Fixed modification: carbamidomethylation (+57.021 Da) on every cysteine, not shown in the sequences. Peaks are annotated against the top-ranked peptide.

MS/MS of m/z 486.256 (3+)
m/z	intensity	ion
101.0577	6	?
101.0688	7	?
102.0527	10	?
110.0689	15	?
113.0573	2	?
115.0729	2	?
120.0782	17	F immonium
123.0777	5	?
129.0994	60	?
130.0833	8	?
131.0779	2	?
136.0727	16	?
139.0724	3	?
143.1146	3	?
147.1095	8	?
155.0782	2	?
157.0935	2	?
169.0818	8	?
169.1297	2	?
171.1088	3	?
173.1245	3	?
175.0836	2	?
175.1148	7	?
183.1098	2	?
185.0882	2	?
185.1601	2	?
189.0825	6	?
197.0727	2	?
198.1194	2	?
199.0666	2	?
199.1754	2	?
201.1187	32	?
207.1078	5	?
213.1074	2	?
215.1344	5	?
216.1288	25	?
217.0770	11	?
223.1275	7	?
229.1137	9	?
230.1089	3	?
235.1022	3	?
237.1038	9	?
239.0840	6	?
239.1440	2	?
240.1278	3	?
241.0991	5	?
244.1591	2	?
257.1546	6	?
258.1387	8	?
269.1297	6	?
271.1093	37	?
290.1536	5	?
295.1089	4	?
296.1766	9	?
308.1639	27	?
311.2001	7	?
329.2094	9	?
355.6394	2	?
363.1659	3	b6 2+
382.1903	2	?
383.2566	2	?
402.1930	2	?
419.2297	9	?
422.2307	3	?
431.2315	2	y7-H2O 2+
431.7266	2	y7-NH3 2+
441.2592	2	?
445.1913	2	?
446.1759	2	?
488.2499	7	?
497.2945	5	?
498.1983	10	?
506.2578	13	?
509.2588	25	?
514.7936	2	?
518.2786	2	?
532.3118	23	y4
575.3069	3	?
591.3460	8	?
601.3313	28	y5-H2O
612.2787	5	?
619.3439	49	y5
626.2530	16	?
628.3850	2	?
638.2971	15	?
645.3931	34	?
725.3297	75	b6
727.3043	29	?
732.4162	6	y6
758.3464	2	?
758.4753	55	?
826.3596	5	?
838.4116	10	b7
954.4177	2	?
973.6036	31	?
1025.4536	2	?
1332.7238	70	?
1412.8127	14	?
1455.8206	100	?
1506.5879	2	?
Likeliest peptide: KSFSQM(ox)ISEKQK
ID confidence: more likely than not, 80%
Not ruled out: none in contention
Neutral mass: 1455.746 Da

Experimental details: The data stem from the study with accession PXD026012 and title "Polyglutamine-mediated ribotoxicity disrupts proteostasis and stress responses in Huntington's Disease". Species listed for the study: Homo sapiens and Mus musculus. Experimental condition: method: HCD, Orbitrap MS/MS peak list (MaxQuant). Protease: trypsin. Fragment m/z values are singly charged equivalents where a charge could be assigned, and as recorded otherwise.